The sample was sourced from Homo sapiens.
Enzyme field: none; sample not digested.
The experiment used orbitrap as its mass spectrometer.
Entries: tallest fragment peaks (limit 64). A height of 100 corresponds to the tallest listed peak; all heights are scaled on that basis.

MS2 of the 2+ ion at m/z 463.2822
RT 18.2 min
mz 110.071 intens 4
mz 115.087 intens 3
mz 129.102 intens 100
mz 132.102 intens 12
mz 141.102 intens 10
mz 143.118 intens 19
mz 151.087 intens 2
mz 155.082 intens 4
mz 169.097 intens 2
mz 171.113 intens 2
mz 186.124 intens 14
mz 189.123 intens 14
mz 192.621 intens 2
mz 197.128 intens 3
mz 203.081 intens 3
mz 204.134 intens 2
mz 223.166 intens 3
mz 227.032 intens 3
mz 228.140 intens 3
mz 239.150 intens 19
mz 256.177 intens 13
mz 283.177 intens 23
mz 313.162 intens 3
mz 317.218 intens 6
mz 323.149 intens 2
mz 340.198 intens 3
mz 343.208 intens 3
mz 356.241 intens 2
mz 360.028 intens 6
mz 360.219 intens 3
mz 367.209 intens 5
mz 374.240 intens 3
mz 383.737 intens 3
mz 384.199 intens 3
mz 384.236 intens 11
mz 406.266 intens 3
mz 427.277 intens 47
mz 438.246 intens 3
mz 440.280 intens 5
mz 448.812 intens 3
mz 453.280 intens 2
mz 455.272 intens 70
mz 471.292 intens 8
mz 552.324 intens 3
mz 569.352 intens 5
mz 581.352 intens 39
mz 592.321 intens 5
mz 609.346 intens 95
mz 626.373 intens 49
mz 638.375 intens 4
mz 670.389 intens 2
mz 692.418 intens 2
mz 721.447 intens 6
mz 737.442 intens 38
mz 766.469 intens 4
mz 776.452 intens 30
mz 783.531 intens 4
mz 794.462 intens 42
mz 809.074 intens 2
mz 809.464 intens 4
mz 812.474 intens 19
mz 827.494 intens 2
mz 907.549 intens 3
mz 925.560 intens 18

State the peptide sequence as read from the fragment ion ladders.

Precursor at m/z 463.2822 and 2+, hence neutral mass 924.550 Da.

y series | from C-terminus | start H2O + H+ (19.018):
y1 132.102: +113.084 = L/I
y2 189.123: +57.021 = G
y3 317.218: +128.095 = K
y4 374.240: +57.022 = G
y5 471.292: +97.052 = P
y7 670.389: +199.097 = a gap consistent with A + Q
From the last y ion up to MH+: 255.17 = a gap consistent with R + V

b series, N-terminal end first, starting from the mass of a proton (1.007):
b2 256.177: +255.170 = a gap consistent with R + V
b3 384.236: +128.059 = Q
b4 455.272: +71.036 = A
b5 552.324: +97.052 = P
b6 609.346: +57.022 = G
b7 737.442: +128.096 = K
b8 794.462: +57.020 = G
Mass difference, last b ion to MH+ minus H2O: 113.08 = L/I

Result: (255.170 Da)QAPGKGL, incomplete where a mass is shown. L is written for L/I.

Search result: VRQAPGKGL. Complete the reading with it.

VR accounts for the 255.170 gap (calc. 255.170).
Calculated mass 924.550 Da; observed 924.550 Da.

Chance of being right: 99%
Annotation:
132.102,y1+
189.123,y2+
317.218,y3+
374.240,y4+
471.292,y5+
670.389,y7+
256.177,b2+
384.236,b3+
455.272,b4+
228.140,b4++
552.324,b5+
609.346,b6+
737.442,b7+
794.462,b8+
171.113,y2-H2O+
809.464,y8-NH3+
239.150,b2-NH3+
367.209,b3-NH3+
438.246,b4-NH3+
592.321,b6-NH3+
360.219,b7-H2O++
776.452,b8-H2O+
356.241,a3+
427.277,a4+
581.352,a6+
766.469,a8+
925.560,prec+
141.102,AP-CO internal
155.082,PG internal
169.097,AP internal
186.124,GK internal
283.177,PGK internal
340.198,PGKG internal